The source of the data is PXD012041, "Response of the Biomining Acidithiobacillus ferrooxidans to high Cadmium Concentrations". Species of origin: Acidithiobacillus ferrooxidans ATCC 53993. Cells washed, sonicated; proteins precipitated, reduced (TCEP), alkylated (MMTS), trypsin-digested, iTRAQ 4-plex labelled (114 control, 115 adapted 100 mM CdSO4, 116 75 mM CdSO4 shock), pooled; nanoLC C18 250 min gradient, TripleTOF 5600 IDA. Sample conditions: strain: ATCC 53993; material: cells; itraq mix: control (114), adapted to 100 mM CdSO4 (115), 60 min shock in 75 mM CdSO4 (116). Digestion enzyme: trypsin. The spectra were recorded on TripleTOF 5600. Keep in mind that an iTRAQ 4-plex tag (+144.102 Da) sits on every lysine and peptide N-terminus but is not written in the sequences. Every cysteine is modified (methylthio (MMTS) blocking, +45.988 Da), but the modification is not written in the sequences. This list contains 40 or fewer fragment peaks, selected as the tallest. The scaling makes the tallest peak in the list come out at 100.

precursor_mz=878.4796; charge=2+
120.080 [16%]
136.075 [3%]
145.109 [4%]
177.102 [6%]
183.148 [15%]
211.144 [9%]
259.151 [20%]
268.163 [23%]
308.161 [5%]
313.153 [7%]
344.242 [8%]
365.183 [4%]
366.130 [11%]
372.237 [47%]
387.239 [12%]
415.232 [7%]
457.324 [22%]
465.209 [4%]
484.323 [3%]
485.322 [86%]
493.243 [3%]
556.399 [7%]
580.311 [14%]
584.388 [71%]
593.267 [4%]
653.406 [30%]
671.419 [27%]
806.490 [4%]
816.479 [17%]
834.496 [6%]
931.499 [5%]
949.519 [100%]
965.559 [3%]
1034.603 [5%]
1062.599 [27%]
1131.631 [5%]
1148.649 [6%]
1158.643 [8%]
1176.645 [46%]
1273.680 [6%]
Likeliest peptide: NLLVSYDINPLGFF (prob. 0.99)
Mods: only the fixed ones | Calculated monoisotopic mass: 1754.9365 Da | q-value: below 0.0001 | From protein: Aldehyde dehydrogenase (DN052_15155, A0A2W1KBF7) | Location: 493-506 | Observed mass: 1754.945 Da
Peak annotations: 313.153 is y(2), 580.311 is y(5), 259.151 is b(1), 372.237 is b(2), 485.322 is b(3), 584.388 is b(4), 671.419 is b(5), 834.496 is b(6), 949.519 is b(7), 1062.599 is b(8), 1176.645 is b(9), 1273.680 is b(10), 653.406 is b(5)-H2O, 816.479 is b(6)-H2O, 931.499 is b(7)-H2O, 1158.643 is b(9)-H2O, 344.242 is a(2), 457.324 is a(3), 556.399 is a(4), 806.490 is a(6), 1034.603 is a(8), 1148.649 is a(9), 183.148 is internal PL-CO, 211.144 is internal PL, 268.163 is internal PLG, 366.130 is internal SYD, 415.232 is internal PLGF, 120.080 is imm F, 136.075 is imm Y, 145.109 is cleaved tag